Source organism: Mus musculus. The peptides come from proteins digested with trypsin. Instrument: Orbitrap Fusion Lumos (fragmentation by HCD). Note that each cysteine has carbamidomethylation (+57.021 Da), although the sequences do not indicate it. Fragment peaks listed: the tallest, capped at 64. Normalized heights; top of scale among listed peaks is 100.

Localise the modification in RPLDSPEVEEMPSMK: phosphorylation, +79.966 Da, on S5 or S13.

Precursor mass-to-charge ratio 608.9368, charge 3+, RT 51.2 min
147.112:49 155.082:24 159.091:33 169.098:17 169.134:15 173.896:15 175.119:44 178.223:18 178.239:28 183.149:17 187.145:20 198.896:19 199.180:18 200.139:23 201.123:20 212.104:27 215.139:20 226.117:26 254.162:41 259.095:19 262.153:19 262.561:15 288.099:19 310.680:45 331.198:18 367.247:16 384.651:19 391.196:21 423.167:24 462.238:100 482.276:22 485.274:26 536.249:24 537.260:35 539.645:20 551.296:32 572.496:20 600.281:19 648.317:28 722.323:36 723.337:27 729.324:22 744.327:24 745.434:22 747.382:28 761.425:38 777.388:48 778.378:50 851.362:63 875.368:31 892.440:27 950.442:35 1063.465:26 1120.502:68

site: S5 | peptide: RPLDS[Phospho]PEVEEMPSMK. A fit to y4 at 462.238, y6 at 722.323 and y7 at 851.362 is obtained with S5 and not with S13.

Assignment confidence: confident, 99%
Peak identities: 462.238 [y4]; 851.362 [y7]; 147.112 [y1]; 777.388 [b7-H3PO4]; 175.119 [b3-H2O 2+]; 254.162 [b2]; 722.323 [y6]; 950.442 [y8]; 551.296 [b5-H3PO4]; 875.368 [b7]; 482.276 [b4]; 367.247 [b3]